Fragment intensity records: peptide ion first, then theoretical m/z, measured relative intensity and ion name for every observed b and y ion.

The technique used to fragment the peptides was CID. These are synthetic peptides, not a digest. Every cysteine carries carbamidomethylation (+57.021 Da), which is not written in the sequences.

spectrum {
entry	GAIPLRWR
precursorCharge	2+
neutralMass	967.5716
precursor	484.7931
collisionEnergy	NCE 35
# Peak m/z	I	assignment
911.557	1	y(7)
840.520	2	y(6)
794.467	17	b(7)
727.436	50	y(5)
630.383	4	y(4)
608.388	12	b(6)
517.299	4	y(3)
456.282	18	y(7)++
452.287	10	b(5)
420.764	20	y(6)++
364.222	100	y(5)++
361.198	12	y(2)
339.203	3	b(4)
242.150	5	b(3)
175.119	14	y(1)
}

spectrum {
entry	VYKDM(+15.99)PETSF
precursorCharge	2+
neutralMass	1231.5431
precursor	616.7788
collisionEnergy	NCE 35
# Peak m/z	I	assignment
1133.482	8	y(9)
1067.471	12	b(9)
980.439	31	b(8)
970.419	67	y(8)
879.392	26	b(7)
842.324	12	y(7)
750.349	2	b(6)
727.297	13	y(6)
653.296	84	b(5)
580.261	100	y(5)
567.245	13	y(9)++
534.239	31	b(9)++
506.261	16	b(4)
490.723	7	b(8)++
483.209	2	y(4)
440.199	2	b(7)++
391.234	10	b(3)
354.166	11	y(3)
327.152	1	b(5)++
263.139	15	b(2)
253.118	20	y(2)
}

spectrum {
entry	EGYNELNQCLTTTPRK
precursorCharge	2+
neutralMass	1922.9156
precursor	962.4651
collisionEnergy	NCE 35
# Peak m/z	I	assignment
1794.880	1	y(15)
1777.817	2	b(15)
1574.796	4	y(13)
1524.663	8	b(13)
1460.753	16	y(12)
1423.616	6	b(12)
1331.710	54	y(11)
1322.568	7	b(11)
1221.521	10	b(10)
1218.626	100	y(10)
1108.436	5	b(9)
1104.583	50	y(9)
976.524	53	y(8)
948.406	9	b(8)
897.944	44	y(15)++
889.412	17	b(15)++
869.433	23	y(14)++
820.347	7	b(7)
816.494	42	y(7)
787.901	31	y(13)++
730.880	7	y(12)++
706.304	5	b(6)
703.410	78	y(6)
666.359	6	y(11)++
609.817	3	y(10)++
602.362	37	y(5)
593.220	4	b(5)
552.795	1	y(9)++
501.314	41	y(4)
488.766	1	y(8)++
464.178	2	b(4)
400.267	42	y(3)
350.135	1	b(3)
303.214	1	y(2)
}